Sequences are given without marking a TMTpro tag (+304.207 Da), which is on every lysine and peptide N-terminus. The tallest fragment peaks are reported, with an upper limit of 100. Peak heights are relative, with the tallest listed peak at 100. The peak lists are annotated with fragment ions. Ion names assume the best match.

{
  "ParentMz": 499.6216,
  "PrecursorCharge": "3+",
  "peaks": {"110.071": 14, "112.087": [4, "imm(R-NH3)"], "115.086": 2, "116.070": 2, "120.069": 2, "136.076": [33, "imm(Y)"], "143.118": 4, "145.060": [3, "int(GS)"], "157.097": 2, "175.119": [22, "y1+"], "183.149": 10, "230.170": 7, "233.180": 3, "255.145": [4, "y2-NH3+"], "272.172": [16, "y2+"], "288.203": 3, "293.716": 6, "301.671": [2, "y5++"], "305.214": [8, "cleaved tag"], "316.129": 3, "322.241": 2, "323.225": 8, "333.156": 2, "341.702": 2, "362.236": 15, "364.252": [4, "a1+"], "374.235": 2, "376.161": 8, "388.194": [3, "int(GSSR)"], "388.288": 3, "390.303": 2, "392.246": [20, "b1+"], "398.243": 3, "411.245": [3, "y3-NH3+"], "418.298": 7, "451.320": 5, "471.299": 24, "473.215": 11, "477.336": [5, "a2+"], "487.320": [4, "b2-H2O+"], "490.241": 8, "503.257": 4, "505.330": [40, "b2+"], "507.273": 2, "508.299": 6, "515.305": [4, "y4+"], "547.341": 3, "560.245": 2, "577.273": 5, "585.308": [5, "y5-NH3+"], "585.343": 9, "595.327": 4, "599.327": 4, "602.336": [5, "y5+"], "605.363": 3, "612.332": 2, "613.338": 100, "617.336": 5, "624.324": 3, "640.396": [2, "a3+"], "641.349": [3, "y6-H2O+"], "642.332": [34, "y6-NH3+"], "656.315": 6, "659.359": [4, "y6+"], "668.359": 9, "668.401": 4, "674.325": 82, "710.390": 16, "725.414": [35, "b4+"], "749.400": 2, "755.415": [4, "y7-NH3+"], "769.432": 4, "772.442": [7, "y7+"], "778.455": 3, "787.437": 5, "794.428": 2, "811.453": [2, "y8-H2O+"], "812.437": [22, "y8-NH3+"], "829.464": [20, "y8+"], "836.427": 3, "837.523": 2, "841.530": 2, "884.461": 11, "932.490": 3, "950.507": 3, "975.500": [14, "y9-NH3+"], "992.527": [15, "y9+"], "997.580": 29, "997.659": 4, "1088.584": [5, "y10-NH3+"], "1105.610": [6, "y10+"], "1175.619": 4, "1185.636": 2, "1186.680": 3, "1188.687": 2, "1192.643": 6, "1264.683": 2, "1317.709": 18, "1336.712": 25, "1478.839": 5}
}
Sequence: SLYGLGSSRPR
ID confidence: 99%
Mods: only the fixed ones | Theoretical neutral mass: 1495.8432 Da | Share of listed intensity explained: 39% | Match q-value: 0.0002 | Precursor neutral mass: 1495.843 Da | Residues whose order the peaks leave open: S8-R9

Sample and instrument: This sample is of Mus musculus origin. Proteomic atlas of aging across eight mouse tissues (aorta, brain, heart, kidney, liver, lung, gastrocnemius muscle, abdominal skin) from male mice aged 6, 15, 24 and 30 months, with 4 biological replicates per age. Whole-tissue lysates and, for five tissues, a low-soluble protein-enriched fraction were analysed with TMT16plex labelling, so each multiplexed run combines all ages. Conditions of this sample: strain: C57BL/6J; genotype: wild type; mixed in run: ages 6, 15, 24 and 30 months. Digest: trypsin. The instrument was Orbitrap Fusion Lumos.